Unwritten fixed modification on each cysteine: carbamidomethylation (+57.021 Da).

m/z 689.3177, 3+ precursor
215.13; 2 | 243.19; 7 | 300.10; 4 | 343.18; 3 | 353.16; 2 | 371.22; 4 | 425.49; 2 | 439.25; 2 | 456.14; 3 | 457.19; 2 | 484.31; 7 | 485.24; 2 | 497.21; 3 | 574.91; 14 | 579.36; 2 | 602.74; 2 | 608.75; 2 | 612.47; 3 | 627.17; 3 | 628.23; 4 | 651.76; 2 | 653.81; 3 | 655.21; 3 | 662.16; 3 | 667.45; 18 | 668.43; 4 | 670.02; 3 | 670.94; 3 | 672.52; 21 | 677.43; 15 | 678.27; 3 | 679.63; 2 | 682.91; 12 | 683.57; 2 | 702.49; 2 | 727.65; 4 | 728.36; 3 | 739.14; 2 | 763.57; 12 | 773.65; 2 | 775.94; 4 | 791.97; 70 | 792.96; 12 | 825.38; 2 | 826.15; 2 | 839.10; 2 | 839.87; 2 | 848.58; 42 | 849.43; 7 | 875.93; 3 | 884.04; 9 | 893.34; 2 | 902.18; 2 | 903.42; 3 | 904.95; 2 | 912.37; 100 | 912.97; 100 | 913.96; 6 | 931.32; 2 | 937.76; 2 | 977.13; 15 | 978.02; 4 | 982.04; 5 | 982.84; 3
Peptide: LEGALGADTTEDGDEKSTEK (0.90)
Mods: none | Monoisotopic mass: 2064.9335 Da | Error: -1.1 ppm | Bond coverage: 7 of 19 | Protein's organism: Equus caballus | Measured neutral mass: 2064.931 Da | Order taken from the database: D8-K20
Fragment ions: y14^2 = 763.57, y15^2 = 791.97, y16^2 = 848.58, y17^2 = 884.04, y18^2 = 912.37, y19^2 = 977.13, b2 = 243.19, b3 = 300.10, b4 = 371.22, b5 = 484.31, b7 = 612.47, a2 = 215.13, b5 13C = 485.24

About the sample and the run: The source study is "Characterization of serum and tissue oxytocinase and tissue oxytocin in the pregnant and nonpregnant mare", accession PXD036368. Origin (species): Equus caballus. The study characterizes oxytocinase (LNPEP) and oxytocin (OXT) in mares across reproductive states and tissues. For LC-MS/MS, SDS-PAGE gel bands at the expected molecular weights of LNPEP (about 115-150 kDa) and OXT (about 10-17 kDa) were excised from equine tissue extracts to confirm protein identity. Proteins were proteolysed with trypsin. Spectra were acquired on Orbitrap Fusion. MS2 resolution: low (0.5 m/z tolerance).